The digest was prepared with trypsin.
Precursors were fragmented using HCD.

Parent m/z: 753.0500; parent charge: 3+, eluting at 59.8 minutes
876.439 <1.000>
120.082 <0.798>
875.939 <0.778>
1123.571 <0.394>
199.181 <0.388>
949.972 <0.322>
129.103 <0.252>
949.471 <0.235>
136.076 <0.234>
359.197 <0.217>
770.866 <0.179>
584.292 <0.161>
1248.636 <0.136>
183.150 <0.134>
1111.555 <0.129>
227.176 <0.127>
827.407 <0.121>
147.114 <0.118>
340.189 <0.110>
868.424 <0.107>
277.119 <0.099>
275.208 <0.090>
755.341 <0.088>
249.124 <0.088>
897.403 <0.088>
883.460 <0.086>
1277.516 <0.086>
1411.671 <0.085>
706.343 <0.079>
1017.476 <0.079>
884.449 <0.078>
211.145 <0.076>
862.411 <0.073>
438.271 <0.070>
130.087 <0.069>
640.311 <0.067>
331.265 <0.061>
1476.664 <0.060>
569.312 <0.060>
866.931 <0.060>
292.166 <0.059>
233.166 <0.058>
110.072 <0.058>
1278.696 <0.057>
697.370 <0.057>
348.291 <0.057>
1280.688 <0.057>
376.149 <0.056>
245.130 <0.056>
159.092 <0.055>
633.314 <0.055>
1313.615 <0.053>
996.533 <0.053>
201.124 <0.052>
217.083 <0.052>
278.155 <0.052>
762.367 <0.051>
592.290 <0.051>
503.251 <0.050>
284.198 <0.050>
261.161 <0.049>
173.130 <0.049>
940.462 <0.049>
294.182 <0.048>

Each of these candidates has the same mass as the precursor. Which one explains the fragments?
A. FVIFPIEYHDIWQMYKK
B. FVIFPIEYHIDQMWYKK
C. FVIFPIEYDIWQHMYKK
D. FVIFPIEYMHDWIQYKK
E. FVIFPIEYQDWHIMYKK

(A)
Matched b and y ions by option: 15 for A, 12 for B, 11 for C, 10 for D and 11 for E.

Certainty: 0.90
Peak assignments: imm(H) (110.072) | imm(F) (120.082) | y1-H2O (129.103) | y1-NH3 (130.087) | imm(Y) (136.076) | y1 (147.114) | imm(W) (159.092) | internal PI-CO (183.150) | internal PI (211.145) | internal IF-CO (233.166) | internal FP (245.130) | internal IF (261.161) | y2 (275.208) | internal YK (292.166) | internal PIE (340.189) | y3 (438.271) | internal PIEY (503.251) | y4 (569.312) | y14 3+ (633.314) | internal PIEYH (640.311) | y5 (697.370) | y10 2+ (706.343) | internal PIEYHD (755.341) | y11 2+ (770.866) | y12 2+ (827.407) | y13-H2O 2+ (866.931) | y13 2+ (875.939) | y13 2+ isotope (876.439) | y6 (883.460) | y14-H2O 2+ (940.462) | y14 2+ (949.471) | y14 2+ isotope (949.972) | y7 (996.533) | y8 (1111.555) | y9 (1248.636) | y10 (1411.671)